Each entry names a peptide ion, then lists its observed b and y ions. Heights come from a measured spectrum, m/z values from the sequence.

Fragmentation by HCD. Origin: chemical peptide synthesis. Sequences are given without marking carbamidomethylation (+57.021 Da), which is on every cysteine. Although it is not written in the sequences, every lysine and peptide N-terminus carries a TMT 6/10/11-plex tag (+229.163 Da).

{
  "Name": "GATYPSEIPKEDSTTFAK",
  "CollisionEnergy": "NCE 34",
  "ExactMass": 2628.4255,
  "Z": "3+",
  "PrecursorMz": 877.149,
  "mzs": [287.192, 358.229, 376.276, 447.313, 459.276, 622.340, 695.429, 751.935, 791.448, 816.456, 847.990, 873.969, 883.509, 935.467, 998.536, 1004.554, 1018.533, 1048.551, 1086.085, 1127.578, 1136.609, 1581.889],
  "intensities": [6, 14, 17, 7, 16, 44, 5, 6, 100, 15, 14, 48, 37, 39, 8, 67, 6, 33, 8, 16, 9, 6],
  "ann": ["b1", "b2", "y1", "y2", "b3", "b4", "y4", "b10(2+)", "y10(2+)", "b11(2+)", "y11(2+)", "b12(2+)", "y6", "b7", "y7", "y14(2+)", "b15(2+)", "b8", "y15(2+)", "y8", "y16(2+)", "y10"]
}

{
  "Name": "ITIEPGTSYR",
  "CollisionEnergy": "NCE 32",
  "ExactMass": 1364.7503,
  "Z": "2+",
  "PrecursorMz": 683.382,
  "mzs": [175.119, 338.182, 343.254, 425.214, 444.302, 526.262, 557.386, 583.283, 680.336, 686.429, 809.379, 840.503, 922.463, 941.551, 1023.511, 1028.583],
  "intensities": [27, 5, 46, 2, 24, 1, 22, 2, 100, 95, 13, 8, 14, 7, 71, 12],
  "ann": ["y1", "y2", "b1", "y3", "b2", "y4", "b3", "y5", "y6", "b4", "y7", "b6", "y8", "b7", "y9", "b8"]
}

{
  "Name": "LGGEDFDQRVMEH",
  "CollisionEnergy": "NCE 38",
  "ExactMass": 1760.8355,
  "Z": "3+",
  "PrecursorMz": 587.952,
  "mzs": [156.077, 285.119, 343.254, 400.198, 400.276, 416.160, 457.297, 531.245, 586.340, 624.315, 673.849, 701.367, 739.369, 799.388, 803.890, 848.435, 914.415, 963.462],
  "intensities": [100, 5, 9, 16, 3, 3, 7, 3, 9, 14, 9, 26, 5, 4, 20, 4, 2, 20],
  "ann": ["y1", "y2", "b1", "y6(2+)", "b2", "y3", "b3", "y8(2+)", "b4", "b9(2+)", "b10(2+)", "b5", "b11(2+)", "y6", "b12(2+)", "b6", "y7", "b7"]
}

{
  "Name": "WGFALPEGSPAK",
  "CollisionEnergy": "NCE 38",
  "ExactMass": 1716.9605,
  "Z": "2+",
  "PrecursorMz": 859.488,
  "mzs": [376.276, 416.250, 447.313, 457.761, 473.271, 514.303, 544.366, 620.339, 631.398, 688.419, 691.377, 804.461, 817.462, 914.514, 1027.599, 1030.556, 1087.577, 1098.636, 1174.609, 1245.704, 1302.725],
  "intensities": [69, 47, 6, 3, 38, 1, 85, 63, 14, 31, 100, 57, 6, 83, 11, 6, 3, 6, 5, 2, 5],
  "ann": ["y1", "b1", "y2", "y7(2+)", "b2", "y8(2+)", "y3", "b3", "y4", "y5", "b4", "b5", "y6", "y7", "y8", "b7", "b8", "y9", "b9", "y10", "y11"]
}

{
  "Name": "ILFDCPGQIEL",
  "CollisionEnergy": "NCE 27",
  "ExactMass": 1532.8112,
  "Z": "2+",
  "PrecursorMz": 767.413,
  "mzs": [132.102, 261.145, 343.254, 374.229, 456.338, 603.407, 656.361, 718.434, 878.464, 1032.539, 1160.597, 1273.681],
  "intensities": [2, 8, 9, 11, 7, 7, 13, 20, 100, 12, 45, 16],
  "ann": ["y1", "y2", "b1", "y3", "b2", "b3", "y6", "b4", "b5", "b7", "b8", "b9"]
}

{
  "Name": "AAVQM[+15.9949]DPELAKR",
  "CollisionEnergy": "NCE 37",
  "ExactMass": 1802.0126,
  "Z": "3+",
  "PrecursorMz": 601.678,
  "mzs": [175.119, 301.207, 302.211, 358.753, 372.244, 471.313, 471.800, 599.371, 861.434, 942.593],
  "intensities": [5, 4, 1, 9, 7, 10, 100, 5, 5, 2],
  "ann": ["y1", "b1", "y3(2+)", "y4(2+)", "b2", "b3", "y6(2+)", "b4", "b6", "y6"]
}

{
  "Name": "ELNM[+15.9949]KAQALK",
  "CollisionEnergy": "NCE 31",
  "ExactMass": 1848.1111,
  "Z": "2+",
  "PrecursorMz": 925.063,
  "mzs": [359.213, 376.276, 472.297, 489.360, 558.879, 560.397, 586.340, 632.397, 688.456, 689.418, 737.429, 745.960, 759.493, 1090.633, 1116.750, 1161.670, 1289.729, 1360.766, 1473.850],
  "intensities": [46, 100, 39, 44, 20, 39, 35, 22, 32, 31, 43, 69, 34, 23, 42, 33, 22, 28, 32],
  "ann": ["b1", "y1", "b2", "y2", "y6(2+)", "y3", "b3", "y7(2+)", "y4", "y8(2+)", "b9(2+)", "y9(2+)", "y5", "b5", "y6", "b6", "b7", "b8", "b9"]
}